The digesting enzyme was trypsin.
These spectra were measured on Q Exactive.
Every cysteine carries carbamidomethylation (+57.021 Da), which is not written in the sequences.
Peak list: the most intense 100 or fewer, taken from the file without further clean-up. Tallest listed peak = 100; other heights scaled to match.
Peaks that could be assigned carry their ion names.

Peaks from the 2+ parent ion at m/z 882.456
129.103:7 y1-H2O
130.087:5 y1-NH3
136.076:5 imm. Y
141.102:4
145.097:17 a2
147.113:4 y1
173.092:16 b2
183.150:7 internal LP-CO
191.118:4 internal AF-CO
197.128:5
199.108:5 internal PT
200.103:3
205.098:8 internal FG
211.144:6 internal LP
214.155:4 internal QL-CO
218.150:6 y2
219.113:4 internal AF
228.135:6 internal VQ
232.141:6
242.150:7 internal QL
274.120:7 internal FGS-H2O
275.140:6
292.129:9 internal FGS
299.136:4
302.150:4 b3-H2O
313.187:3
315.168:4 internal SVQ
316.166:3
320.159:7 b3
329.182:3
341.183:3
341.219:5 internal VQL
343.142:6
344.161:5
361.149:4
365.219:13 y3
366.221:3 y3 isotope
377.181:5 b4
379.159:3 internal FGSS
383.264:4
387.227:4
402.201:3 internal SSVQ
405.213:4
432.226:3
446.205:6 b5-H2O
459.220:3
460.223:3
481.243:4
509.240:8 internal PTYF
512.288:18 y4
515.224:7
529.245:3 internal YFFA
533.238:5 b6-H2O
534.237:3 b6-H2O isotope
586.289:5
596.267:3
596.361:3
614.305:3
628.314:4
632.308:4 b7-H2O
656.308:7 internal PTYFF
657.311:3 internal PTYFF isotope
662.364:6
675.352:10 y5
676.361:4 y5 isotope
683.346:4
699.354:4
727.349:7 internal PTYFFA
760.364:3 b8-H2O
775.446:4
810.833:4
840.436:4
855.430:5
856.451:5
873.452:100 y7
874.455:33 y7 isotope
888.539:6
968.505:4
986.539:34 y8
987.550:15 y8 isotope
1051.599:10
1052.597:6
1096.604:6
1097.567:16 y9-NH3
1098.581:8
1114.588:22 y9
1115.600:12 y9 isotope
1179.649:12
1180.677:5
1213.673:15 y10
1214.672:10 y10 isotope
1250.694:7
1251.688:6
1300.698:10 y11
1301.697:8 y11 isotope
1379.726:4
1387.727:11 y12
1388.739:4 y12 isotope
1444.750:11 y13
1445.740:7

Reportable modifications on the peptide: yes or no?
No, none to report.

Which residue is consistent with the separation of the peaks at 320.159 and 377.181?
Delta = 57.022; match: glycine (G) (residue mass 57.021).

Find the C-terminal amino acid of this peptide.
Lysine (K)

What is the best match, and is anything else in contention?
- TAFGSSVQLPTYFFAK (confidence 99%)

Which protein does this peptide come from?
Mitochondrial oxaloacetate transport protein (FUG_LOCUS465475, A0A4U9ES36, Gibberella zeae), residues 182 to 197.

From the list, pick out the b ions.
b2, b3 and b4.

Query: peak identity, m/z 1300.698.
The identity of the m/z 1300.698 peak is y11: the last 11 residues (SVQLPTYFFAK), charge 1+.

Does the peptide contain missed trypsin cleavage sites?
Count: 0.